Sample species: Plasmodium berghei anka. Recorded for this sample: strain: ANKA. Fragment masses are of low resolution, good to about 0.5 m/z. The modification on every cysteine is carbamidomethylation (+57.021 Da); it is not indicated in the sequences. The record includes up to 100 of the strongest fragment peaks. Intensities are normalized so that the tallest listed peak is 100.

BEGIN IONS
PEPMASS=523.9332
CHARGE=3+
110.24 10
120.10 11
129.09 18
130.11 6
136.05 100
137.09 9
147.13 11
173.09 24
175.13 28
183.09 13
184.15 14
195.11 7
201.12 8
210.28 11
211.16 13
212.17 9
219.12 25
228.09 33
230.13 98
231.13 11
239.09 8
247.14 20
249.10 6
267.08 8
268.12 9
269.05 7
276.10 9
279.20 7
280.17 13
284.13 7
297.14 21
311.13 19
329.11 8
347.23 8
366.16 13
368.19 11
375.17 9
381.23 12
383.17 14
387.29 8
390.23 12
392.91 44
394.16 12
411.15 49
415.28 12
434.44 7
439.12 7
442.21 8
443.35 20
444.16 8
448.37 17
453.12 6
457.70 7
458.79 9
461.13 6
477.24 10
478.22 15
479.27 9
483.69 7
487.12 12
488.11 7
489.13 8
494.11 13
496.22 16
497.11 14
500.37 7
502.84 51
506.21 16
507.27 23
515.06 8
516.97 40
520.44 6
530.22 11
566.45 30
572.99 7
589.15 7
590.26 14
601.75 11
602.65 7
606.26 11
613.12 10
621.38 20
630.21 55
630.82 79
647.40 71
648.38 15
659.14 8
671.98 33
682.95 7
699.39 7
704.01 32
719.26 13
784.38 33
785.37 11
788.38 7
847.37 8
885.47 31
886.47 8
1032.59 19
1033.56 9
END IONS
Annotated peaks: [(120.10, "imm F"), (136.05, "imm Y"), (175.13, "y1"), (311.13, "b2"), (368.19, "b3"), (390.23, "y3"), (392.91, "y7²⁺"), (394.16, "b7²⁺"), (411.15, "a4"), (439.12, "b4"), (443.35, "y8²⁺"), (516.97, "y9²⁺"), (566.45, "y10²⁺"), (630.82, "y12²⁺"), (647.40, "y6"), (648.38, "y6 isotope"), (704.01, "y13²⁺"), (784.38, "y7"), (785.37, "y7 isotope"), (885.47, "y8"), (886.47, "y8 isotope"), (1032.59, "y9"), (1033.56, "y9 isotope")]
Matches:
1. YM(ox)GAVFTHGSISKR	very strong, 99%
Mods: oxidation on M2 | Formula: C69H108N20O20S | Precursor mass error: +0.5 ppm | Explained intensity: 40% | Measured neutral mass: 1568.778 Da | Stretches of unproven order: G9-I11, S12-K13